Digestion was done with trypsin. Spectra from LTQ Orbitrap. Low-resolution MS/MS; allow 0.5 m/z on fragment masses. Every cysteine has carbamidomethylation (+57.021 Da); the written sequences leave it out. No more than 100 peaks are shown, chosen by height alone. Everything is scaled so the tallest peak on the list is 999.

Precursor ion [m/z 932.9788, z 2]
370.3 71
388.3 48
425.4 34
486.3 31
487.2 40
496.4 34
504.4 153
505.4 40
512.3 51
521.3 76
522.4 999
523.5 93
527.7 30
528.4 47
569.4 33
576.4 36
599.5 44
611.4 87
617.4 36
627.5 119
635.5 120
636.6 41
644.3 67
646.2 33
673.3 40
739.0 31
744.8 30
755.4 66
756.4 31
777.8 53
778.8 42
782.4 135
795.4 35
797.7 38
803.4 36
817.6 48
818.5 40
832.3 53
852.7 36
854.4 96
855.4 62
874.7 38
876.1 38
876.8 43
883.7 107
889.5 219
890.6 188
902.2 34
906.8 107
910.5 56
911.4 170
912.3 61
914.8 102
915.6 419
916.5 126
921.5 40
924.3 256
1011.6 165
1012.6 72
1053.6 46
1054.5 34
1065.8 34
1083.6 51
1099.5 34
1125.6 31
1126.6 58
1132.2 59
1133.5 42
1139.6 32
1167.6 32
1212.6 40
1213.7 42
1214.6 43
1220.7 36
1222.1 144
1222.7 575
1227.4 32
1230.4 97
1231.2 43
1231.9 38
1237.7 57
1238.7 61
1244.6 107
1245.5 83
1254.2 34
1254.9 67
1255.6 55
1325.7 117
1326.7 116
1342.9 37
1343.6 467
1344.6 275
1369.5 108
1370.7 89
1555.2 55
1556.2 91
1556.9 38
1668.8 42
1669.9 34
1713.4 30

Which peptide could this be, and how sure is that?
{"VPIWDQDTQFLPGSQK(+6)": "almost certain"}

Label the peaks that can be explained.
425.4 → y4
522.4 → y5 +P
635.5 → y6 +L
782.4 → y7 +F
910.5 → y8 +Q
1011.6 → y9 +T
1126.6 → y10 +D
1369.5 → y12 +DQ
1668.8 → y14 +IW
883.7 → y15(2+) +P
496.4 → b4
611.4 → b5 +D
854.4 → b7 +QD
1083.6 → b9 +TQ
1230.4 → b10 +F
1343.6 → b11 +L
504.4 → y5-H2O
617.4 → y6-H2O
1212.6 → b10-H2O
1325.7 → b11-H2O
924.3 → parent-H2O(2+)
523.5 → y5 iso1
636.6 → y6 iso1
855.4 → b7 iso1
1012.6 → y9 iso1
1231.2 → b10 iso1
1344.6 → b11 iso1
1370.7 → y12 iso1
1669.9 → y14 iso1

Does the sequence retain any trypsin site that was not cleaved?
The peptide contains none.

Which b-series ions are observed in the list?
b4, b5, b7, b9, b10 and b11.